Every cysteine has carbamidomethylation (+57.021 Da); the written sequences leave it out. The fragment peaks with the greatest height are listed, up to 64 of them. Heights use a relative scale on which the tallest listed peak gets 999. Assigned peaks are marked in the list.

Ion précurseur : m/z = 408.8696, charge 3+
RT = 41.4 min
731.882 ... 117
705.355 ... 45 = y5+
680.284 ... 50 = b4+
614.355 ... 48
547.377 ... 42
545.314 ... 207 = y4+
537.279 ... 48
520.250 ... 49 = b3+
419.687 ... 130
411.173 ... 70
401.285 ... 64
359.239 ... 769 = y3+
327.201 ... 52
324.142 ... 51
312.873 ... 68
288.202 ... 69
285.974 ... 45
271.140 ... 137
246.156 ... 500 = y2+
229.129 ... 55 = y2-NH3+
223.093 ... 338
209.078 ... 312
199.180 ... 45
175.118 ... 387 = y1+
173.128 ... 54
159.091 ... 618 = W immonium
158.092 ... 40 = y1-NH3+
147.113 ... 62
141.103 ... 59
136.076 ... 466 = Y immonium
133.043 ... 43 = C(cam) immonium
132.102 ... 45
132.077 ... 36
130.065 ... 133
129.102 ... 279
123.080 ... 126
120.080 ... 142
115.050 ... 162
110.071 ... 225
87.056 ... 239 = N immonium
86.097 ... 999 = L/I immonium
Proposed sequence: YK[+114.0429]NCWLAR - 0.99
PTMs: a diglycine remnant of ubiquitin on K2; Theoretical neutral mass: 1223.5870 Da; From protein: Phosphoenolpyruvate carboxykinase [GTP], mitochondrial (Pck2, Q8BH04); Residues whose order the peaks leave open: Y1-N3

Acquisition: This one is from Mus musculus. Experimental condition: material: macrophages; treatment: interleukin-4; extract: K-ε-GG ubiquitin remnant peptide enrichment. Enzyme used for proteolysis: trypsin. Setup: Q Exactive, HCD.